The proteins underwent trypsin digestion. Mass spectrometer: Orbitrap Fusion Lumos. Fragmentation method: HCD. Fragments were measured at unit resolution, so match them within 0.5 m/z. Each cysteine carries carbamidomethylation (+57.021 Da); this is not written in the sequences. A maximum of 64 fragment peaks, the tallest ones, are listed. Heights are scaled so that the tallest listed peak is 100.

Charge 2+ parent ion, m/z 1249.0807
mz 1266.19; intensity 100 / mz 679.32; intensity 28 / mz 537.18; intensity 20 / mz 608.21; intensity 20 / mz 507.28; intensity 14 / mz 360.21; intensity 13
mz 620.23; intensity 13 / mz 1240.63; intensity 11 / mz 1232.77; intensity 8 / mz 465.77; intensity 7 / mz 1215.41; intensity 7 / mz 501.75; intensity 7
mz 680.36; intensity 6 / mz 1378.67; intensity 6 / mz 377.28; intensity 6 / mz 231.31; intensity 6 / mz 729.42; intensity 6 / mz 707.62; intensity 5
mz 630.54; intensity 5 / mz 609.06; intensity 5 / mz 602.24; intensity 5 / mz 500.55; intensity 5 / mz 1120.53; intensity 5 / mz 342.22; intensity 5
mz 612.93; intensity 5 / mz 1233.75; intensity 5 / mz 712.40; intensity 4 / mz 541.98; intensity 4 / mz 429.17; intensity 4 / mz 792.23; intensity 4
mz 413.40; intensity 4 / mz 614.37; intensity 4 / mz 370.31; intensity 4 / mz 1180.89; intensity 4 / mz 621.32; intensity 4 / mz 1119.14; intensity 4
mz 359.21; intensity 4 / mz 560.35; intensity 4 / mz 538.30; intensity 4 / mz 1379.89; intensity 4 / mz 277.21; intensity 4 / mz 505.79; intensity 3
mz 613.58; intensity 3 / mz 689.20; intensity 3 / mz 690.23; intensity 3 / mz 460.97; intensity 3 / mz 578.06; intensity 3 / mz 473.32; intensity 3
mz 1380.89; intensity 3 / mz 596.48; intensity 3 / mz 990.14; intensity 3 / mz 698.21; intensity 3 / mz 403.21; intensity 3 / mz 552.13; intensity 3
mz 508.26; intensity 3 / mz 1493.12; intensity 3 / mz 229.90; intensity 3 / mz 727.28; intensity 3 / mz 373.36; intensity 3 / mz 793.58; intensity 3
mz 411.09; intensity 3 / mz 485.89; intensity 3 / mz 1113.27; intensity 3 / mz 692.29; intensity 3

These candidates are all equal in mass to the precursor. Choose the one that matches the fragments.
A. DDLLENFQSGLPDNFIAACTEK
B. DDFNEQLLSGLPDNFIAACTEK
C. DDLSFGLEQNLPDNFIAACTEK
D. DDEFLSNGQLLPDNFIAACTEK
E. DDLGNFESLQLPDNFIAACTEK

Candidate D, DDEFLSNGQLLPDNFIAACTEK. Matched b and y ions per candidate: 10 for A, 11 for B, 12 for C, 14 for D and 10 for E.

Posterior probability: 99%
Marked peaks: 679.32 is y6 or a6, 537.18 is y4, 608.21 is y5, 507.28 is b4, 360.21 is b3, 620.23 is b5, 1232.77 is b11, 1378.67 is y12, 377.28 is y3, 231.31 is b2, 609.06 is y5 isotope, 602.24 is b5-H2O, 342.22 is b3-H2O, 1233.75 is b11 isotope, 621.32 is b5 isotope, 359.21 is y3-H2O, 538.30 is y4 isotope, 689.20 is b6-H2O, 508.26 is b4 isotope